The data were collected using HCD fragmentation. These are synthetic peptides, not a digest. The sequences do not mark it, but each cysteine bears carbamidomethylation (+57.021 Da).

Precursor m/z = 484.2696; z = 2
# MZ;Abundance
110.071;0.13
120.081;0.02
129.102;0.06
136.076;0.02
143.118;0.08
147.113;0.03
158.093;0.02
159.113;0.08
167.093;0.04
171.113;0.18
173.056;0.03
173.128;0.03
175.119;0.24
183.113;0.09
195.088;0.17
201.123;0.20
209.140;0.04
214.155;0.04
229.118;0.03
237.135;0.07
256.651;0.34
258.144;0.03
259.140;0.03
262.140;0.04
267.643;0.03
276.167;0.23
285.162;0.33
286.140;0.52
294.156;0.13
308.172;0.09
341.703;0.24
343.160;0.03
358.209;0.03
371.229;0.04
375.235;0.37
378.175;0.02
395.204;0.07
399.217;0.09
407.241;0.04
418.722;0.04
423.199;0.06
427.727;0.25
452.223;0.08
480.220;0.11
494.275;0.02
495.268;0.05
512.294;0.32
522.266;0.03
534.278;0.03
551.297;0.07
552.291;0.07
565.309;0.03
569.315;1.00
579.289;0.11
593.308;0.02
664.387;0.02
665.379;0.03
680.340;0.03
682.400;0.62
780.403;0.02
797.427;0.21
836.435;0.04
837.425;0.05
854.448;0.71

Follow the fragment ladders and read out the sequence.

The 2+ precursor ion, m/z 484.2696, has neutral mass 966.525 Da.

Reading from the C-terminal end, the y series starts at water plus a proton (19.018):
y1 175.119: +156.101 = R
y2 276.167: +101.048 = T
y3 375.235: +99.068 = V
y4 512.294: +137.059 = H
y5 569.315: +57.021 = G
y6 682.400: +113.085 = L/I
y7 797.427: +115.027 = D
y8 854.448: +57.021 = G
End of the y ladder to MH+: 113.08 = L/I

The b series is read from the N-terminus and starts from a proton (1.007):
b2 171.113: +170.106 = a gap that could be A + V, or G + L/I
b3 286.140: +115.027 = D
b? 593.308: +307.168 = a stretch of undetermined residues
MH+ minus water minus the last b ion: 356.21 = a stretch of undetermined residues

Answer: the peptide is IGDLGHVTR, with calculated mass 966.525 Da. Caveat: nothing in these steps tells L from I.

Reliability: 99%
Fragment matches: y5+ 569.315; y8+ 854.448; y6+ 682.400; b3+ 286.140; y3+ 375.235; y4++ 256.651; y5++ 285.162; y4+ 512.294; y8++ 427.727; y1+ 175.119; y6++ 341.703; y2+ 276.167; y7+ 797.427; VT internal 201.123; b2+ 171.113; GH internal 195.088; immonium H 110.071; GHV internal 294.156; VT-H2O internal 183.113; LGH internal 308.172; a2+ 143.118; y5-NH3+ 552.291; HV internal 237.135; GHVT internal 395.204; DLGH internal 423.199; y8-NH3+ 837.425; y4-NH3+ 495.268; LGHV internal 407.241; y8-H2O++ 418.722; HV-CO internal 209.140; y8-H2O+ 836.435; GH-CO internal 167.093; y6-NH3+ 665.379; GDLG internal 343.160; y2-NH3+ 259.140; VT-CO internal 173.128; a6+ 565.309; y3-NH3+ 358.209; a3+ 258.144; GD internal 173.056; DL internal 229.118; y7-NH3+ 780.403; y1-NH3+ 158.093; b6+ 593.308; y6-H2O+ 664.387